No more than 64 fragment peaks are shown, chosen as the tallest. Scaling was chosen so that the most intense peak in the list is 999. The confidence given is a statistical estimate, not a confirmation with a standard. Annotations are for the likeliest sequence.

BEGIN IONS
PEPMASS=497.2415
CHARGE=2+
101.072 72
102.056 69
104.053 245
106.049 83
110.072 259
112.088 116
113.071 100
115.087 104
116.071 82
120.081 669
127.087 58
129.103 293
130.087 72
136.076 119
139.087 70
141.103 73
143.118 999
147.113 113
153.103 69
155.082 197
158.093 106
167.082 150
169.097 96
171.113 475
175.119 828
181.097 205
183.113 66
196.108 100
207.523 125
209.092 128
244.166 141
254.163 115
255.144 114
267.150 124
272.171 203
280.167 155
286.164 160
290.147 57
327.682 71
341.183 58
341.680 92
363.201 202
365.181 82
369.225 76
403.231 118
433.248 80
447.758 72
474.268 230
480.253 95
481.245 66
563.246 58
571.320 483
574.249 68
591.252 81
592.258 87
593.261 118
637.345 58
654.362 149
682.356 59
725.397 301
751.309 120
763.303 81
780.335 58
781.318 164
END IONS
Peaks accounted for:
y1	175.119
y2	290.147
y3	403.231
y4	474.268
y5	571.320
y5++	286.164
b2	171.113
b6	591.252
y1-NH3	158.093
y6-H3PO4	654.362
y6-H3PO4++	327.682
y7-H3PO4	725.397
y7-H3PO4++	363.201
b2-H2O	153.103
a2	143.118
internal PA-CO	141.103
internal PA	169.097
imm(R-NH3)	112.088
Best match: GIAT[Phospho]PALDR
P(correct): 99%
Elemental formula: C39H69N12O16P
Error: -0.8 ppm
Matched intensity: 45%
Cleavages seen: 6 of 8
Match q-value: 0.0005
Species: Neurospora crassa

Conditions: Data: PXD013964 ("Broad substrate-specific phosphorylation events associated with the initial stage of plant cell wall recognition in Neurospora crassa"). Derived from Neurospora crassa. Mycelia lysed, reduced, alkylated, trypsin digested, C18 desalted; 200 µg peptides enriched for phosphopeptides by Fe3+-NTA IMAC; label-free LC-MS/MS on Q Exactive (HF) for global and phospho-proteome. The proteins underwent trypsin digestion.